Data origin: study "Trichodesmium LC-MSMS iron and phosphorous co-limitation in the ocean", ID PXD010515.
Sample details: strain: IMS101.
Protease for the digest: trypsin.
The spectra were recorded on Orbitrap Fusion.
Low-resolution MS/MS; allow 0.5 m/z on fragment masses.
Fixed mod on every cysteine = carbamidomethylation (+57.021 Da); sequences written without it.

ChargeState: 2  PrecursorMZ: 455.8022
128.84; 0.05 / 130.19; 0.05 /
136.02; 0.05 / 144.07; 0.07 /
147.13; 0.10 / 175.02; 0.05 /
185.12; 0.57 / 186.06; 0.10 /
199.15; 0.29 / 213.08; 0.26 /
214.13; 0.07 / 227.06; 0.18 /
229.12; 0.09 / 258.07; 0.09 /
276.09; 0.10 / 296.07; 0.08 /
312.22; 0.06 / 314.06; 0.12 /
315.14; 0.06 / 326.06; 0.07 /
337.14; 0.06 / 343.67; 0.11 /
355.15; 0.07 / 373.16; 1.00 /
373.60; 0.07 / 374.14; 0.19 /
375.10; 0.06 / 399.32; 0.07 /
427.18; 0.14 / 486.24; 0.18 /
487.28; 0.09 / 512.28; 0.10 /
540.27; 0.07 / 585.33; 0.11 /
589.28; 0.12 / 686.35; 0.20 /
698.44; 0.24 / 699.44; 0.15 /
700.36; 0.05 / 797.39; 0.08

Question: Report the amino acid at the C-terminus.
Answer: Lysine [K].

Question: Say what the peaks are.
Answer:
147.13: y1
276.09: y2
373.16: y3
486.24: y4
585.33: y5
698.44: y6
797.39: y7
399.32: y7++
213.08: b2
326.06: b3
258.07: y2-H2O
355.15: y3-H2O
185.12: a2

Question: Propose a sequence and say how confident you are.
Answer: IVLVLPEK (99%)

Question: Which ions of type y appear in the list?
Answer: y1, y2, y3, y4, y5, y6 and y7.